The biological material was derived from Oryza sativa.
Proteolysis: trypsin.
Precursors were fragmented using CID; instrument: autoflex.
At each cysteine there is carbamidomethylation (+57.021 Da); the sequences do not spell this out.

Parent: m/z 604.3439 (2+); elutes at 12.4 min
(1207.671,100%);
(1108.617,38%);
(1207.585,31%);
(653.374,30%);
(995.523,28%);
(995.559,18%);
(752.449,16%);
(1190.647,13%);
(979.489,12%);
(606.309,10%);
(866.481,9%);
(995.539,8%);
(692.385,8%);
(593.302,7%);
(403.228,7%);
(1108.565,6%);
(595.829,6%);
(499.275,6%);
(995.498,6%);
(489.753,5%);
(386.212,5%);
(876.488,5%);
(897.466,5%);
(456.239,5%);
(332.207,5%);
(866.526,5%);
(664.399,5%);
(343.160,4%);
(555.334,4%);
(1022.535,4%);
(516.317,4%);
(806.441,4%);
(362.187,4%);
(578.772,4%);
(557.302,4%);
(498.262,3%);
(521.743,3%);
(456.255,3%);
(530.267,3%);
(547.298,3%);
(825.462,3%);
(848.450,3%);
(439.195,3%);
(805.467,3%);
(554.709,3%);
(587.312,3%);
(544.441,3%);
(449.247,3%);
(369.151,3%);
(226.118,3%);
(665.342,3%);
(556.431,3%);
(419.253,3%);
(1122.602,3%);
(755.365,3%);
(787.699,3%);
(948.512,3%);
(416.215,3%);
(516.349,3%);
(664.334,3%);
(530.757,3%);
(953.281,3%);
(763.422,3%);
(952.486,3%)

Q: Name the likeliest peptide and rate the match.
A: VLENVHIAANK
Match confidence: 0.99

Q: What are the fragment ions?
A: int. ENV 343.160; y4 403.228; b4 456.239; y9-NH3 2+ 489.753; y9 2+ 498.262; y5 516.317; parent-NH3 2+ 595.829; y6 653.374; b6 692.385; y7 752.449; b7 805.467; y8 866.481; b8 876.488; y9 995.523; y10 1108.617; parent 1207.671